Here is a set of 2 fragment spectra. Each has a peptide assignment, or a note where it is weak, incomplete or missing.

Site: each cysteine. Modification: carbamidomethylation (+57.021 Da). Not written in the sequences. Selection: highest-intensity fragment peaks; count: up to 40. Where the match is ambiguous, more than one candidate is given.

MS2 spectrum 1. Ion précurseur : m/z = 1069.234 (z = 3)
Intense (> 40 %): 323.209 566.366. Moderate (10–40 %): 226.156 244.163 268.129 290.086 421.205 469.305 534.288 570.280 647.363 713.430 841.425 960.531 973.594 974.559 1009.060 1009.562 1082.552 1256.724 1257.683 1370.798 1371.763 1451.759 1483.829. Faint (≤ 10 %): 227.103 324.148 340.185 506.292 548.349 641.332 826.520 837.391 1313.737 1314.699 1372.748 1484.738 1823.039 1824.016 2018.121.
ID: VAPSTCSKPTCPPPELLGGPSVFIFPPKPK
Certainty: 90%
Formula: C148H233N35O40S2 | Calculated mass: 3204.6715 Da | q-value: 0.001
Ion assignments: y5 = 566.366 | y13 = 1370.798 | y2-18 = 226.156 | y19^2+i = 1009.562 | y6 = 713.430 | y2 = 244.163 | y18^2 = 960.531 | y8 = 973.594 | PPPEL internal = 534.288 | y19^2 = 1009.060 | PPPE internal = 421.205 | y11 = 1256.724 | y4 = 469.305 | y14 = 1483.829 | y12 = 1313.737 | y17 = 1823.039 | y7 = 826.520 | PEL internal = 340.185

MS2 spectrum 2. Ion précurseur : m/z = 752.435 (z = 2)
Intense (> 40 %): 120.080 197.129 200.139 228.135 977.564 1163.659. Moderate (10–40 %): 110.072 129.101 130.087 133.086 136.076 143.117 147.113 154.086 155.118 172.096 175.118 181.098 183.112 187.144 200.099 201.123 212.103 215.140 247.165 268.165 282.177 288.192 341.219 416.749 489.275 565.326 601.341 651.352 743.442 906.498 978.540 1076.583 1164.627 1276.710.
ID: NLLSVAYKNVVGAR
Certainty: 45%
Also possible: NLLSVAYK(me)NVVGGR (prob. 30%)
Ion assignments for the leading candidate: a2 = 200.139 | b2 = 228.135 | y11 = 1163.659 | y9 = 977.564 | b3 = 341.219 | y1 = 175.118 | immonium Y = 136.076 | LS-18 internal = 183.112 | y8 = 906.498 | y7 = 743.442 | b11^2 = 601.341 | y9^2 = 489.275 | LS internal = 201.123

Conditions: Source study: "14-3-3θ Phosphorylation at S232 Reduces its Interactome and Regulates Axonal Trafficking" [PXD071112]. Species of origin: Mus musculus. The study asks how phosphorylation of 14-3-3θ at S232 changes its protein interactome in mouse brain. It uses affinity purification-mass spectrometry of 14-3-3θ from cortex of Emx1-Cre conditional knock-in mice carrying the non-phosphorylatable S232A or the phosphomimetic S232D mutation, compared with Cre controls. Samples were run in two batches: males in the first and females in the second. Enzymatic digestion was performed using trypsin. Instrument and fragmentation method: LTQ Orbitrap Velos, HCD.